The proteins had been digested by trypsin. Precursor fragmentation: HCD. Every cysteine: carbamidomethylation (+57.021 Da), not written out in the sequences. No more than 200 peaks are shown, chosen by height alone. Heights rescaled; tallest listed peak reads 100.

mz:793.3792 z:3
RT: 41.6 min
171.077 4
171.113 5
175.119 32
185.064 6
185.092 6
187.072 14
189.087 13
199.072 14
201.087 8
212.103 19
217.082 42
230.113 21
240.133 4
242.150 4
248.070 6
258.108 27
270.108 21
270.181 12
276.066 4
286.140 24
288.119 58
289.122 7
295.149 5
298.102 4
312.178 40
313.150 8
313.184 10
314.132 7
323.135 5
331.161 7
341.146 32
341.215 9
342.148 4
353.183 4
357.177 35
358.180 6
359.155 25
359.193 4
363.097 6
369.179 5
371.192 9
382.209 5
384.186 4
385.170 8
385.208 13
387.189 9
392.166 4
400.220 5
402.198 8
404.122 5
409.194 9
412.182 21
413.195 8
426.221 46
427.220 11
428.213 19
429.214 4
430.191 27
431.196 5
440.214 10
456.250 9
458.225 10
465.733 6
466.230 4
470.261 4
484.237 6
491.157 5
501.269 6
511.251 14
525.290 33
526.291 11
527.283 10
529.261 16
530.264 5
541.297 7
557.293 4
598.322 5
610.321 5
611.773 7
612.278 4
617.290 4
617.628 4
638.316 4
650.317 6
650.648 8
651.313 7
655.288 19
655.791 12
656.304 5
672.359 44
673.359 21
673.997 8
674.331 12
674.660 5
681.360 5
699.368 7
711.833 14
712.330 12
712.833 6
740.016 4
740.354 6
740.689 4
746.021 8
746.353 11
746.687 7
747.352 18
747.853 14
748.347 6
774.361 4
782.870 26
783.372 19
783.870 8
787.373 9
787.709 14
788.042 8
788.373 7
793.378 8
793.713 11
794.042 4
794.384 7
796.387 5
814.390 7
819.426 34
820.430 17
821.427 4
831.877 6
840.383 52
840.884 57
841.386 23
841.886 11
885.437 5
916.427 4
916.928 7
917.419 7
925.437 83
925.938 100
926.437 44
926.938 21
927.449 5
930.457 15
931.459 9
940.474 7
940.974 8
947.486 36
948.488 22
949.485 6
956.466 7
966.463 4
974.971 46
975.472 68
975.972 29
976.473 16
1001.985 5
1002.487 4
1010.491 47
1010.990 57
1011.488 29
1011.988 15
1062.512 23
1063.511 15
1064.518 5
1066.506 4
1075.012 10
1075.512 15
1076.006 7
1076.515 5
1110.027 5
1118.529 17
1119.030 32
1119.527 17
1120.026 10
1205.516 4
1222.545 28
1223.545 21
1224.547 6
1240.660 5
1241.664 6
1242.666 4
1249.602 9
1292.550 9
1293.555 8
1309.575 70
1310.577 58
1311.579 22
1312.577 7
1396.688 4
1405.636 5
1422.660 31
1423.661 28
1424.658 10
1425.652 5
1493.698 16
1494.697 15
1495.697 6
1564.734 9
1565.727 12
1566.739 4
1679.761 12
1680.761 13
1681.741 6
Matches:
* AASEAVK(+42.01)DAALSCDQFFVNHR [0.90]
Calculated mass: 2377.1121 Da | Error: +1.5 ppm | Intensity explained: 89% | Backbone bonds with an ion: 19 of 20 | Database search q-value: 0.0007 | Stretches of unproven order: none
Peaks accounted for:
925.94	y15++ iso1
925.44	y15++
1309.58	y10
975.47	y16++ iso1
1310.58	y10 iso1
288.12	int. ASE
1010.99	y17++ iso1
840.88	y14++ iso1
840.38	y14++
1010.49	y17++
426.22	y3
974.97	y16++
926.44	y15++ iso2
672.36	y5
217.08	int. SE
312.18	y2
947.49	y7
357.18	int. K(+42.01)DA
819.43	y6
525.29	y4
1119.03	y19++ iso1
341.15	b4-H2O
175.12	y1
1422.66	y11
1011.49	y17++ iso2
975.97	y16++ iso2
1423.66	y11 iso1
1222.55	y9
258.11	int. DAA
430.19	b5
782.87	y13++
359.16	b4
286.14	int. K(+42.01)D
841.39	y14++ iso2
1062.51	y8
1311.58	y10 iso2
948.49	y7 iso1
412.18	b5-H2O
230.11	b3
926.94	y15++ iso3
1223.55	y9 iso1
673.36	y5 iso1
270.11	int. ASE-H2O
783.37	y13++ iso1
428.21	int. K(+42.01)DAA
212.10	b3-H2O
655.29	y10++
747.35	y12++
820.43	y6 iso1
1119.53	y19++ iso2
1118.53	y19++
1493.70	y12
976.47	y16++ iso3
529.26	b6
930.46	y7-NH3
1075.51	y18++ iso1
1011.99	y17++ iso3
1063.51	y8 iso1
1494.70	y12 iso1
787.71	p-H2O+++ iso1
511.25	b6-H2O
747.85	y12++ iso1
711.83	y11++
187.07	int. DA
199.07	int. SE-H2O
1680.76	y14 iso1
189.09	int. SE-CO
385.21	int. VK(+42.01)D
712.33	y11++ iso1
655.79	y10++ iso1
1679.76	y14
270.18	int. VK(+42.01)
1565.73	y13 iso1
841.89	y14++ iso3
427.22	y3 iso1
793.71	p+++ iso1
746.35	y19+++ iso1
526.29	y4 iso1
1075.01	y18++
1424.66	y11 iso2
1120.03	y19++ iso3
313.18	y2 iso1
1292.55	y10-NH3
371.19	int. DAAL
931.46	y7-NH3 iso1
787.37	p-H2O+++
409.19	y3-NH3
1564.73	y13
387.19	int. SEAV
402.20	a5
788.04	p-H2O+++ iso2
746.02	y19+++
783.87	y13++ iso2
793.38	p+++
1293.56	y10-NH3 iso1
201.09	int. EA
289.12	int. ASE iso1
788.37	p-H2O+++ iso3
814.39	b8
956.47	b10
916.93	y15-NH3++
1312.58	y10 iso3
611.77	y9++
699.37	b7
746.69	y19+++ iso2
1076.01	y18++ iso2
331.16	a4
501.27	a6
363.10	int. SCD
1224.55	y9 iso2
358.18	int. K(+42.01)DA iso1
949.49	y7 iso2
712.83	y11++ iso2
248.07	int. SC
1495.70	y12 iso2
465.73	y7-NH3++
831.88	y14-NH3++
885.44	b9
171.11	int. AV
1001.99	y17-NH3++
681.36	b7-H2O
1064.52	y8 iso2
796.39	b8-H2O
1425.65	y11 iso3
530.26	b6 iso1
491.16	int. SCDQ
1405.64	y11-NH3
404.12	int. CDQ
1076.52	y18++ iso3
295.15	y2-NH3
431.20	b5 iso1
916.43	y15-H2O++
276.07	int. CD
1066.51	y18-NH3++
429.21	int. K(+42.01)DAA iso1
342.15	b4-H2O iso1
966.46	y16-NH3++
470.26	int. EAVK(+42.01)
1002.49	y17-NH3++ iso1
612.28	y9++ iso1
794.04	p+++ iso2
774.36	y13-NH3++
1205.52	y9-NH3
1566.74	y13 iso2
821.43	y6 iso2